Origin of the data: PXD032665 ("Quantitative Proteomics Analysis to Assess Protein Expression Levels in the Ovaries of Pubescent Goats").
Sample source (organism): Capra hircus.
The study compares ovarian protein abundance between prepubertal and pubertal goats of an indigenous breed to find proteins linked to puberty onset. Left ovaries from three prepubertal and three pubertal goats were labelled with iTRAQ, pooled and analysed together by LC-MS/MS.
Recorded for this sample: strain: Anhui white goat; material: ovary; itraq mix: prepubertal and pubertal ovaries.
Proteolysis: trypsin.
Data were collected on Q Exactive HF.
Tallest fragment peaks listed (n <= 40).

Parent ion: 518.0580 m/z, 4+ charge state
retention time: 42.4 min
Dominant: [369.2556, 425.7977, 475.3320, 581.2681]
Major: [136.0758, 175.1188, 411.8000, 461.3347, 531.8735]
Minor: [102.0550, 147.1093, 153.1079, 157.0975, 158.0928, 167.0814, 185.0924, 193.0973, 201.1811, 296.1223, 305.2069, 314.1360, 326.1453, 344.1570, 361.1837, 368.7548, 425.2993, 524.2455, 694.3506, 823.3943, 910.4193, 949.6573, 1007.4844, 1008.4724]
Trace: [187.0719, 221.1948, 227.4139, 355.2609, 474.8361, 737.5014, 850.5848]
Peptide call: (itraq8)-K(itraq8)LVIPSELGYGER
Confidence: very high
PTMs: an iTRAQ 8-plex tag on the N-terminus and an iTRAQ 8-plex tag on K1
Chemical formula: C80[13C]14H157N23[15N]2O26
Monoisotopic mass: 2068.2142 Da
Error: -5.5 ppm
Intensity explained: 79%
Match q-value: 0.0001
Measured neutral mass: 2068.203 Da
Residues whose order the peaks leave open: G11-E12
Fragment matches: 369.2556 (b1++), 425.7977 (b2++), 475.3320 (b3++), 581.2681 (y5), 531.8735 (b4++), 136.0758 (imm Y), 175.1188 (y1), 694.3506 (y6), 361.1837 (y3), 1007.4844 (y9), 102.0550 (imm E), 524.2455 (y4), 910.4193 (y8), 167.0814 (int PS-H2O), 344.1570 (y3-NH3), 185.0924 (int PS), 157.0975 (int PS-CO), 823.3943 (y7), 158.0928 (y1-NH3), 949.6573 (b3), 850.5848 (b2), 187.0719 (int GE), 737.5014 (b1)